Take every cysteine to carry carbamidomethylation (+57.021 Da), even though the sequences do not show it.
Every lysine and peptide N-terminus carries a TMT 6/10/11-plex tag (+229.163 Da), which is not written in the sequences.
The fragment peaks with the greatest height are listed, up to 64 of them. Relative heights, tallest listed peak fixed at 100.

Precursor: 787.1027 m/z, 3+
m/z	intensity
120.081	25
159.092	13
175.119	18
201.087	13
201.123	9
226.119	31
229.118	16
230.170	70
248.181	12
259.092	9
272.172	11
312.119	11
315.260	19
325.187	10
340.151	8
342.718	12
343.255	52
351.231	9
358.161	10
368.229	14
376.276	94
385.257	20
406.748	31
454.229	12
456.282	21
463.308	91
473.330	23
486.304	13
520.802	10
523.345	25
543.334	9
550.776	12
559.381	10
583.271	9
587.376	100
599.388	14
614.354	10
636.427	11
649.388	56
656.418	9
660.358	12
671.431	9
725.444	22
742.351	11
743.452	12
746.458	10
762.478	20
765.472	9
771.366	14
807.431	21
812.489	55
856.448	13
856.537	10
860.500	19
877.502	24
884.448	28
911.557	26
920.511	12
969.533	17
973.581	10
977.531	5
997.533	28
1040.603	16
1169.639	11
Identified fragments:
376.28: y1 +K
463.31: y2 +S
649.39: y3 +W
762.48: y4 +L
877.50: y5 +D
660.36: y9^2
343.26: b1 +I
587.38: b3 +PF
812.49: b5 +PQ
911.56: b6 +V
1040.60: b7 +E
1169.64: b8 +E
315.26: a1
559.38: a3
201.09: internal-EA
201.12: internal-VE-28
226.12: internal-PQ
229.12: internal-VE
259.09: internal-EE
325.19: internal-PQV
340.15: internal-VEE-18
358.16: internal-VEE
454.23: internal-PQVE
583.27: internal-PQVEE
120.08: imm(F)
159.09: imm(W)
230.17: whole tag
Potential peptides: {"IPFPQVEEAELDLWSK": "near certain, 99%"}
Mods: only the fixed ones | Formula: C105[13C]8H173N21[15N]2O31 | Theoretical neutral mass: 2358.2877 Da | Bonds covered: 11 of 15 | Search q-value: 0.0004 | Protein match: Cytosolic phospholipase A2 gamma (PLA2G4C, Q9UP65) | Position in protein: 433-448 | Organism: Homo sapiens | Neutral mass: 2358.286 Da | Order not shown by the fragments: P2-F3, P4-Q5, A9-L11

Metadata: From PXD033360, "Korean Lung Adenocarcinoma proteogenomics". The analysed material came from Homo sapiens. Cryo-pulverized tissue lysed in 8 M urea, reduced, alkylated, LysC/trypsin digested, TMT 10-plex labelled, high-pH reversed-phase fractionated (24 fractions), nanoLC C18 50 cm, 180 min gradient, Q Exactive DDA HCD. The sample: material: lung tissue; clinical group: never-smoker lung adenocarcinoma without EGFR or ALK alteration; extract: tryptic peptides, high-pH reversed-phase fraction, global proteome; fraction: 3. Protein cleavage by trypsin. Fragmentation was carried out by HCD, with Q Exactive as the instrument.